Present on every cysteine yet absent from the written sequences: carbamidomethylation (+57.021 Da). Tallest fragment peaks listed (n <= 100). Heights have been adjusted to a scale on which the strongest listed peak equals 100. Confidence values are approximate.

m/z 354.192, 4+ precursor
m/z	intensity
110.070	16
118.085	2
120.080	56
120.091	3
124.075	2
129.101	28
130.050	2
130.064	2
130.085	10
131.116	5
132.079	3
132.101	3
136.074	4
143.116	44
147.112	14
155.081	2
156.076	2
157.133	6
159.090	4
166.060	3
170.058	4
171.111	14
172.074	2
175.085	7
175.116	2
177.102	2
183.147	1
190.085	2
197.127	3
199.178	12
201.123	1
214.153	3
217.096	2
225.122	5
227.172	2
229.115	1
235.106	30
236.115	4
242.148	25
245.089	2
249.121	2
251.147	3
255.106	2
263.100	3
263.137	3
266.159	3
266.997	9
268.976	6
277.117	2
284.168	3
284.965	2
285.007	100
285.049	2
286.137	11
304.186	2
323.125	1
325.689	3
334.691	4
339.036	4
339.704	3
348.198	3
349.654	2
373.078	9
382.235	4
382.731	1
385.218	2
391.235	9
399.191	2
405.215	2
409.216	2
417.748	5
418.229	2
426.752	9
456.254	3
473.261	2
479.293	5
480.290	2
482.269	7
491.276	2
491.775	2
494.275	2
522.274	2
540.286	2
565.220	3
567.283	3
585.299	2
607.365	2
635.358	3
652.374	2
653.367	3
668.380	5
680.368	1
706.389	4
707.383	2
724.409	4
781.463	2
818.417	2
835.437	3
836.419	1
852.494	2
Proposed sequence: GLDFEALDRIHK
ID confidence: firm
Modifications: none | Monoisotopic mass: 1412.7412 Da | Share of listed intensity explained: 41% | Bonds covered: 8 of 11 | Measured neutral mass: 1412.739 Da
Explained peaks:
120.080: imm. F
143.116: a2
129.101: y1-H2O
110.070: imm. H
171.111: b2
147.112: y1
286.137: b3
130.085: y1-NH3
426.752: y7 2+
391.235: y6 2+
482.269: y8-H2O 2+
668.380: y5
417.748: y7-H2O 2+
334.691: y5 2+
382.235: y6-H2O 2+
266.159: y2-H2O
284.168: y2
456.254: internal ALDR
325.689: y5-H2O 2+
385.218: internal LDR
491.775: y8 2+ 13C
781.463: y6
522.274: internal DRIH
491.276: y8 2+
852.494: y7

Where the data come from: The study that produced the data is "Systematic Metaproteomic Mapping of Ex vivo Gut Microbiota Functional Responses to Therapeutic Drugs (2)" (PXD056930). Conditions of this sample: organism: human gut metagenome; material: feces (ex vivo cultured gut microbiota). Protein digestion was performed with trypsin. Instrument used: Orbitrap Exploris 480. Fragmentation used: HCD.